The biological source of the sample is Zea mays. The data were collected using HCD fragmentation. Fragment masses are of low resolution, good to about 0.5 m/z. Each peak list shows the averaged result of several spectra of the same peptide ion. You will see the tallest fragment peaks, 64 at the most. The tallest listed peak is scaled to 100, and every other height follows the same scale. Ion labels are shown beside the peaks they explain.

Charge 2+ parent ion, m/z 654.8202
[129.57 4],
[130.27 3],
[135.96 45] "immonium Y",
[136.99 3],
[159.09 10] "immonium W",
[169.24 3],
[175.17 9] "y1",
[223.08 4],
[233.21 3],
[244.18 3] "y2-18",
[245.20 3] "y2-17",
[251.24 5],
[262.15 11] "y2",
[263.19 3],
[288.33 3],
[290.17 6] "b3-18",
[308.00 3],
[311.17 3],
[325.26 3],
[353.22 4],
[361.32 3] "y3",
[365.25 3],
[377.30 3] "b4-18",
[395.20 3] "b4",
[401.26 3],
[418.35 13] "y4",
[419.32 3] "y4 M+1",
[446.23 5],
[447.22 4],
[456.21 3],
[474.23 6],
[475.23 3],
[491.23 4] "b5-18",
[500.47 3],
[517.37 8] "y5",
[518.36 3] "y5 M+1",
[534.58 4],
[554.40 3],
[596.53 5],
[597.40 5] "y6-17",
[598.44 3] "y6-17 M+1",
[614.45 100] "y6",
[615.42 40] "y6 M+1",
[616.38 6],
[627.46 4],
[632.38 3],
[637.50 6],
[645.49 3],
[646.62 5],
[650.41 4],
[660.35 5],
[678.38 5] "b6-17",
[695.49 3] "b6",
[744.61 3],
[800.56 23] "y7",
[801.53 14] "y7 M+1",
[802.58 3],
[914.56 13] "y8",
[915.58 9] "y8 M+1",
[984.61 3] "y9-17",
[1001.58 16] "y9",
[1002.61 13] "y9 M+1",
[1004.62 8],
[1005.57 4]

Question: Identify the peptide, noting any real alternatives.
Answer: GSYSNWPVGVSR - 0.99

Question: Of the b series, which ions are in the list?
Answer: b4 and b6.

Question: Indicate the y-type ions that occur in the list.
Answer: y1, y2, y3, y4, y5, y6, y7, y8 and y9.

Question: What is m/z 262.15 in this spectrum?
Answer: The annotation at m/z 262.15 is y2, which stands for the last 2 residues (SR), charge 1+.